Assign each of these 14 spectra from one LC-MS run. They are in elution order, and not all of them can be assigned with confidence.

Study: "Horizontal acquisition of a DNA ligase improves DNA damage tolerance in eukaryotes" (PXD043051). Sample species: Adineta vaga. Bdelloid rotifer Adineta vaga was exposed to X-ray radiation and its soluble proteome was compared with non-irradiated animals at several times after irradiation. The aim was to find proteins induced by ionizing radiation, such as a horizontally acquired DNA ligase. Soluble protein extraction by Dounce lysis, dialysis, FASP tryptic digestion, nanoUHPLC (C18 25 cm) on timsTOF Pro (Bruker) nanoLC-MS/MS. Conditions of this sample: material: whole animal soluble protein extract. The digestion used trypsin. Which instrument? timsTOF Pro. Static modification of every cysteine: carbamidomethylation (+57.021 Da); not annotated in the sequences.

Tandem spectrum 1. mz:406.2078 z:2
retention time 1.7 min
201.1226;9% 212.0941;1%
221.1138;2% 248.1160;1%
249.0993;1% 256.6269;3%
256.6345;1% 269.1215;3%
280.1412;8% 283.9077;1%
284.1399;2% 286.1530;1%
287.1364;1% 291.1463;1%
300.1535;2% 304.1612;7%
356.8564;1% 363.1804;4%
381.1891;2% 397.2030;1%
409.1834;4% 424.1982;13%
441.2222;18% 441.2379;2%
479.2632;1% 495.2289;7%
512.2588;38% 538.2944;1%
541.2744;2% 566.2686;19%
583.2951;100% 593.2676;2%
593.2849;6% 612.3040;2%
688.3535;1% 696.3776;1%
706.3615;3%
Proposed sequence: DIAAHER (prob. 95%)
Chemical formula: C33H54N12O12 | Intensity explained: 85% | Bonds covered: 5 of 6 | Stretches of unproven order: E6-R7
Fragment assignments: 201.12 a2, 248.12 y4-NH3 2+, 256.63 y4 2+, 280.14 int. AAH, 286.15 y2-H2O, 287.14 y2-NH3, 300.15 b3, 304.16 y2, 397.20 precursor-H2O 2+, 409.18 int. AAHE, 424.20 y3-NH3, 441.22 y3, 495.23 y4-NH3, 512.26 y4, 566.27 y5-NH3, 583.30 y5, 696.38 y6

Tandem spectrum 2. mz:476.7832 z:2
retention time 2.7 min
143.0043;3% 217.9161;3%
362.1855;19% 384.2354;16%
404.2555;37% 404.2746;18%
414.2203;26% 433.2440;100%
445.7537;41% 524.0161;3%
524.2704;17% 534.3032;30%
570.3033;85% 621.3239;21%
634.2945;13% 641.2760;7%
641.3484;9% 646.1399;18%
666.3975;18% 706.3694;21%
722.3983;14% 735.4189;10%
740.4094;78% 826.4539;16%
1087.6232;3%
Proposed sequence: VLVAHSQAK (prob. 95%)
Chemical formula: C42H73N13O12 | Intensity explained: 46% | Bonds covered: 4 of 8 | Stretches of unproven order: V1-L2, V3-A4, S6-Q7, A8-K9
Fragment assignments: 433.24 y4, 570.30 y5, 722.40 y7-H2O, 735.42 b7, 740.41 y7

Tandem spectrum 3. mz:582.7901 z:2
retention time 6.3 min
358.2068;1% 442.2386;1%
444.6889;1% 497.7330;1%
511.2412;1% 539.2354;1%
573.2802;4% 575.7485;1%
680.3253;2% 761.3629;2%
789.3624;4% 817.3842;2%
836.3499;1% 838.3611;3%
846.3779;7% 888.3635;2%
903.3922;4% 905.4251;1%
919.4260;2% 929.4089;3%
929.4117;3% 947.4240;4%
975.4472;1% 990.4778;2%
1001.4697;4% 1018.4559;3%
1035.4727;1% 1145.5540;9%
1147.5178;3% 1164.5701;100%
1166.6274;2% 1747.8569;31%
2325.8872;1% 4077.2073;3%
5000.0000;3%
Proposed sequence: IGRDESMGTAK (prob. 90%)
Chemical formula: C46H81N15O18S | Intensity explained: 61% | Bonds covered: 7 of 10 | Stretches of unproven order: I1-G2, E5-M7
Fragment assignments: 358.21 y4-H2O, 442.24 b4, 497.73 y9 2+, 761.36 a7, 789.36 b7, 838.36 y8, 846.38 b8, 919.43 a9, 929.41 b9-H2O, 947.42 b9, 1018.46 b10, 1164.57 precursor

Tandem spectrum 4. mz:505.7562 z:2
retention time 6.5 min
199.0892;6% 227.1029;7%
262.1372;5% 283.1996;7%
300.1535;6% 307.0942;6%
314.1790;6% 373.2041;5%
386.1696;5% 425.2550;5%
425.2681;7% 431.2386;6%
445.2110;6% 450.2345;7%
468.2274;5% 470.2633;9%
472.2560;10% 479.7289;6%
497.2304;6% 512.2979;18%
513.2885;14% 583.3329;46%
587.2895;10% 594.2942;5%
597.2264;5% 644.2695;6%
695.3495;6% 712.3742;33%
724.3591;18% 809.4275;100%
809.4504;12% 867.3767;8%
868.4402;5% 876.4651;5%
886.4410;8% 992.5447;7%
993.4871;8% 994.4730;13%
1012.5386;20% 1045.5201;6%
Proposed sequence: SNPEASIHR (prob. 95%)
Chemical formula: C41H67N15O15 | Intensity explained: 46% | Bonds covered: 5 of 8 | Stretches of unproven order: S1-N2, I7-R9
Fragment assignments: 227.10 int. PE, 425.27 y3, 512.30 y4, 583.33 y5, 695.35 y6-NH3, 712.37 y6, 809.43 y7

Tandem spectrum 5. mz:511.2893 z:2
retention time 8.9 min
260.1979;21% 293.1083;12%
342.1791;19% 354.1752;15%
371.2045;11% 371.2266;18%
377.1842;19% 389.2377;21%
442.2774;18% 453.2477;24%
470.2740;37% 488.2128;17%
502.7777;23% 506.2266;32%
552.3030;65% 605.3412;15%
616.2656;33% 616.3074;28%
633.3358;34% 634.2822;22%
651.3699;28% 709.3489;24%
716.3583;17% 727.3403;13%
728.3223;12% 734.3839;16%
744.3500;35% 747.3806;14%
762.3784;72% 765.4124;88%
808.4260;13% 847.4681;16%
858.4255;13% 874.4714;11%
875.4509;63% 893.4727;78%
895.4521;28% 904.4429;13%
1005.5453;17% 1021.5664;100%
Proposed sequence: KQYNVELK (prob. 55%) / QKNYLDLK (prob. 10%) / KQNYVELK (prob. 10%)
Fragment assignments for the first candidate: 260.20 y2, 371.23 y3-H2O, 377.18 int. YNV, 389.24 y3, 502.78 precursor-NH3 2+, 506.23 int. YNVE, 605.34 a5, 616.31 b5-NH3, 633.34 b5, 734.38 a6, 762.38 b6, 765.41 y6, 847.47 a7, 858.43 b7-NH3, 875.45 b7, 893.47 y7, 1021.57 precursor

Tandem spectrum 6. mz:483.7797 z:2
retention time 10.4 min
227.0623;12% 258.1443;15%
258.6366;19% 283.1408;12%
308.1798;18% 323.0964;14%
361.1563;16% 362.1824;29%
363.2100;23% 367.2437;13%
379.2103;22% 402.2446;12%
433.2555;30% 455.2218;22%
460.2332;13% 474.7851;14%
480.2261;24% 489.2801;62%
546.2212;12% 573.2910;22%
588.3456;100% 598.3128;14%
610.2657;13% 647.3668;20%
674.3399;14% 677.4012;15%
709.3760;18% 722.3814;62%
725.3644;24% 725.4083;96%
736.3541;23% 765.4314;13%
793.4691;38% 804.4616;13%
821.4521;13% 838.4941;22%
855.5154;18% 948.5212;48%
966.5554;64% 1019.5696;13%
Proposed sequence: QIHVSNIR (prob. 95%)
Chemical formula: C41H71N15O12 | Intensity explained: 41% | Bonds covered: 5 of 7 | Stretches of unproven order: N6-R8
Fragment assignments: 362.18 b3-NH3, 363.21 y6 2+, 379.21 b3, 402.24 y3, 489.28 y4, 588.35 y5, 725.41 y6, 838.49 y7, 966.56 precursor

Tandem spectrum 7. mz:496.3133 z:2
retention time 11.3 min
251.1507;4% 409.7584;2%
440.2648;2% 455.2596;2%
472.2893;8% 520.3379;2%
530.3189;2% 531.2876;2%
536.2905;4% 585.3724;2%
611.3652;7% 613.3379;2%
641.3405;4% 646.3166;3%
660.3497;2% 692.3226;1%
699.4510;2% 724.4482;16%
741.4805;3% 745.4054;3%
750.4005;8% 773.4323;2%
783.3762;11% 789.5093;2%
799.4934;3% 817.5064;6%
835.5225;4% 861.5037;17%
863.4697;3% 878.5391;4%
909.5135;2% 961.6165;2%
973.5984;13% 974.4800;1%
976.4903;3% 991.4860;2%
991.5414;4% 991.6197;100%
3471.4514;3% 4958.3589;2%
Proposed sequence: IHLRTPVR (prob. 85%)
Chemical formula: C44H78N16O10 | Intensity explained: 66% | Bonds covered: 4 of 7 | Stretches of unproven order: L3-R4, T5-V7
Fragment assignments: 251.15 b2, 455.26 y4-NH3, 472.29 y4, 520.34 b4, 611.37 y5-NH3, 724.45 y6-NH3, 741.48 y6, 789.51 a7, 799.49 b7-H2O, 817.51 b7, 861.50 y7-NH3, 878.54 y7, 991.62 precursor

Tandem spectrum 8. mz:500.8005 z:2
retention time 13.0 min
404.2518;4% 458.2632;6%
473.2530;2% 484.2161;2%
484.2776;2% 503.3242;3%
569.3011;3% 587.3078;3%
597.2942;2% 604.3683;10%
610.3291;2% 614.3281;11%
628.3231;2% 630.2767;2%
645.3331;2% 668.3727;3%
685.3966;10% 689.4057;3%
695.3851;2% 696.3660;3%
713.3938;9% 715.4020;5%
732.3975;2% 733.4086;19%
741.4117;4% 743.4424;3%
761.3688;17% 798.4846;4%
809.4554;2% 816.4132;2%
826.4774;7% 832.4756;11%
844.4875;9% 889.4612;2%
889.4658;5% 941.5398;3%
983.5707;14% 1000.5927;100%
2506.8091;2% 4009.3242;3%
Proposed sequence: RTNELVLR (prob. 95%)
Chemical formula: C42H77N15O13 | Intensity explained: 55% | Bonds covered: 5 of 7 | Stretches of unproven order: N3-L5
Fragment assignments: 484.22 b4-NH3, 597.29 b5-NH3, 614.33 b5, 685.40 a6, 695.39 b6-H2O, 696.37 b6-NH3, 713.39 b6, 743.44 y6, 798.48 a7, 809.46 b7-NH3, 826.48 b7, 844.49 y7, 1000.59 precursor

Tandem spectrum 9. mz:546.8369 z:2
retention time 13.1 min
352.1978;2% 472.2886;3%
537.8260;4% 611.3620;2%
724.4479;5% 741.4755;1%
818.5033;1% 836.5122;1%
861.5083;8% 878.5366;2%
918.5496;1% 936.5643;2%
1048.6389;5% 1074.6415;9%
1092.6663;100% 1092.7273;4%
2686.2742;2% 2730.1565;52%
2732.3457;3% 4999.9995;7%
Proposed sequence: TLHIRPISR (prob. 90%)
Chemical formula: C48H85N17O12 | Intensity explained: 60% | Bonds covered: 4 of 8 | Stretches of unproven order: T1-L2, I4-R5, P6-S8
Fragment assignments: 352.20 b3, 472.29 y4, 537.83 precursor-H2O 2+, 611.36 y5-NH3, 724.45 y6-NH3, 741.48 y6, 861.51 y7-NH3, 878.54 y7, 918.55 b8, 1092.67 precursor

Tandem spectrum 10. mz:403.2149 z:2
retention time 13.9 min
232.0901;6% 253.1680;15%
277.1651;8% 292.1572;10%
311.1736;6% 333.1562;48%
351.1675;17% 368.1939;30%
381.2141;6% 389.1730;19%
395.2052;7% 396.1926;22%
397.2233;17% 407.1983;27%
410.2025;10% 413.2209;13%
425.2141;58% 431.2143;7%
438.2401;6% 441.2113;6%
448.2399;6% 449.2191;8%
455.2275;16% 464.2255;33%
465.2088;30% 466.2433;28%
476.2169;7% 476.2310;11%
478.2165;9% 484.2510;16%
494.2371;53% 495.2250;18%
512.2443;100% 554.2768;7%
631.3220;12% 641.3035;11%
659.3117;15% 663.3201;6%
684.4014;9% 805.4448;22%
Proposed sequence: not identified

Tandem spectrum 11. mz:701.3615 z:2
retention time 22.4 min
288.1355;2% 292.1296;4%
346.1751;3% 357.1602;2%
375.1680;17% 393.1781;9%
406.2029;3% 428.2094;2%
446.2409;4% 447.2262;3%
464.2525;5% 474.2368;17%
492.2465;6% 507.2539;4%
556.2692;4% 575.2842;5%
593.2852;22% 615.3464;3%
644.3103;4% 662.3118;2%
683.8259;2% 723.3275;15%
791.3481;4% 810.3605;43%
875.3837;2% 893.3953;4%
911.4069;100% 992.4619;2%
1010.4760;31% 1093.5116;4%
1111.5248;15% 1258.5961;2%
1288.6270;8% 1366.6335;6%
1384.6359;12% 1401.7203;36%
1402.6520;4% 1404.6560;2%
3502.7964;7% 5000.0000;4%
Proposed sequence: LPYGNNQPGQSVK (prob. 60%)
Fragment assignments: 615.35 y6, 1288.63 y12, 1401.72 precursor

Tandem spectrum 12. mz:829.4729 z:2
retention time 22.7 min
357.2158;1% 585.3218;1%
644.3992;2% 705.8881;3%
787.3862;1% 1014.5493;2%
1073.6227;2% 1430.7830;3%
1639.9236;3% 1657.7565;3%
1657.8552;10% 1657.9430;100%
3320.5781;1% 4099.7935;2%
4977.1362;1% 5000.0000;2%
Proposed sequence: VKEVESDKVPVTVTK (prob. 85%)
Chemical formula: C73H128N18O25 | Intensity explained: 84% | Bonds covered: 6 of 14 | Stretches of unproven order: V1-K2, V4-E5, S6-D7, K8-V9, P10-V13, T14-K15
Fragment assignments: 357.22 b3, 585.32 b5, 644.40 y6, 705.89 b13 2+, 787.39 b7, 1014.55 b9, 1073.62 y10, 1430.78 y13, 1657.94 precursor

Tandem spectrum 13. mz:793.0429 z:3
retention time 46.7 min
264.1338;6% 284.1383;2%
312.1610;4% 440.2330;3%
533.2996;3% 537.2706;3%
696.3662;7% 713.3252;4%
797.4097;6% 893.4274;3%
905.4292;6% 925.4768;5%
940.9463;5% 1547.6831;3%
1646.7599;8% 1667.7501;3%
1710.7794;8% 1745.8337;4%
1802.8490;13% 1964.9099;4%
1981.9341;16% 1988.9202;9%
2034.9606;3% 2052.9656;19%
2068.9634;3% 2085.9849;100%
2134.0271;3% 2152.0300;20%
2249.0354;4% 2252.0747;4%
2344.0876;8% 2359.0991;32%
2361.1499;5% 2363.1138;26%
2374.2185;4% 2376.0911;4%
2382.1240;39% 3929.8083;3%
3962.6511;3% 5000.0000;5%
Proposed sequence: QYPWGVVQVENENHCDFKK (prob. 80%)
Fragment assignments: 264.13 a2, 893.43 y15-NH3 2+, 1547.68 y12, 1646.76 y13, 1745.83 y14, 1802.85 y15, 1988.92 y16, 2068.96 y17-NH3, 2085.98 y17, 2249.04 y18

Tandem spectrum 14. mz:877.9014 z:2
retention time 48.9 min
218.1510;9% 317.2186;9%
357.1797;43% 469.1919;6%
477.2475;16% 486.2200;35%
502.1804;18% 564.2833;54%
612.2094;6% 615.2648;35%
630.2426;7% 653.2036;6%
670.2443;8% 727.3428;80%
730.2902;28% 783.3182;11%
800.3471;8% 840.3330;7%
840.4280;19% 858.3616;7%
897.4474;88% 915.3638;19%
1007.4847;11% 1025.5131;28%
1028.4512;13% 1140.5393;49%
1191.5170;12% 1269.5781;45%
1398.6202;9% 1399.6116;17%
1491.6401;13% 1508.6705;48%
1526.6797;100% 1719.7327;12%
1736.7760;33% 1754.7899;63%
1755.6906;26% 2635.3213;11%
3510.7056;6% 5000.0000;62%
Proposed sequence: DINEEDQALYSCVAK (prob. 99%)
Chemical formula: C73H115N19O29S | Intensity explained: 50% | Bonds covered: 7 of 14 | Stretches of unproven order: D1-I2, N3-A8, A14-K15
Fragment assignments: 218.15 y2, 317.22 y3, 357.18 int. INE, 477.25 y4, 486.22 int. INEE, 502.18 int. EEDQ, 564.28 y5, 727.34 y6, 840.43 y7, 915.36 b8, 1028.45 b9, 1191.52 b10, 1508.67 y13-H2O, 1526.68 y13, 1754.79 precursor